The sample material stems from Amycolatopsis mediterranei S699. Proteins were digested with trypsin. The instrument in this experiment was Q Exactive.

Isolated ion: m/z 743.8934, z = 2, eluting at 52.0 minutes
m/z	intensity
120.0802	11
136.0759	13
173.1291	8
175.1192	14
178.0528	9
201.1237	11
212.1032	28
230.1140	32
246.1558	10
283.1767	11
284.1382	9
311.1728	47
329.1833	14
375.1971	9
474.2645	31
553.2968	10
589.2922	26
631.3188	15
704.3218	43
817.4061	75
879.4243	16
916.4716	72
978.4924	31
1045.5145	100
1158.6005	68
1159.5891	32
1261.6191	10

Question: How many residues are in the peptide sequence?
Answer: Peptide length = 14 residues.

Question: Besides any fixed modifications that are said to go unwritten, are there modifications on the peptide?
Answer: No reportable modification.

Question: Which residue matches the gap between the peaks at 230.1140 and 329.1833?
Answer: The residue mass of valine (V) is 99.0684, which matches the gap of 99.0693.

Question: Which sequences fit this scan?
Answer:
* GATVLEVIDDVEAR | 0.99

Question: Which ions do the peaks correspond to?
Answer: y1 at 175.1192, y2 at 246.1558, y3 at 375.1971, y4 at 474.2645, y5 at 589.2922, y6 at 704.3218, y7 at 817.4061, y8 at 916.4716, y9 at 1045.5145, y10 at 1158.6005, b3 at 230.1140, b4 at 329.1833, b3-H2O at 212.1032, b4-H2O at 311.1728, b6-H2O at 553.2968, internal-TV-CO at 173.1291, internal-TV at 201.1237

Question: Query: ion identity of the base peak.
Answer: That peak, m/z 1045.5145, is y9: the last 9 residues (EVIDDVEAR), charge 1+.